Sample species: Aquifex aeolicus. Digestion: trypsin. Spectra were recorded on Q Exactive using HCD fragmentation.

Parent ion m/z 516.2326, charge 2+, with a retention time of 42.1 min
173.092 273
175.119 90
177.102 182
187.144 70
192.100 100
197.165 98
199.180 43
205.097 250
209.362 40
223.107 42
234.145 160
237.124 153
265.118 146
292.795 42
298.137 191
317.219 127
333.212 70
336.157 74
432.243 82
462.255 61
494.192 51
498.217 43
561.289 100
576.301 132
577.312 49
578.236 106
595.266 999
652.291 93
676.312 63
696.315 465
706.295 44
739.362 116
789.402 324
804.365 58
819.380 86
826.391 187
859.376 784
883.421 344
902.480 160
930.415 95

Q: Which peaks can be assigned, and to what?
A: 175.119 (y1+), 498.217 (y3+), 595.266 (y4+), 298.137 (y4++), 696.315 (y5+), 859.376 (y6+), 930.415 (y7+), 173.092 (b2+), 336.157 (b3+), 578.236 (y4-NH3+), 237.124 (internal-YT-CO), 265.118 (internal-YT)

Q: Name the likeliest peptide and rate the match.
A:
1. TAYTPC(+57.02)YR (99%)

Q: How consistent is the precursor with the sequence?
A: Expected m/z 516.2344; deviation -3.5 ppm.

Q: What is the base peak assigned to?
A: The ion at m/z 595.266 is y4+, corresponding to the last 4 residues (PCYR), charge 1+.

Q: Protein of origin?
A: Serine--tRNA ligase (serS, O66647), residues 255 to 262.

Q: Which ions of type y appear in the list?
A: y1, y3, y4, y5, y6 and y7.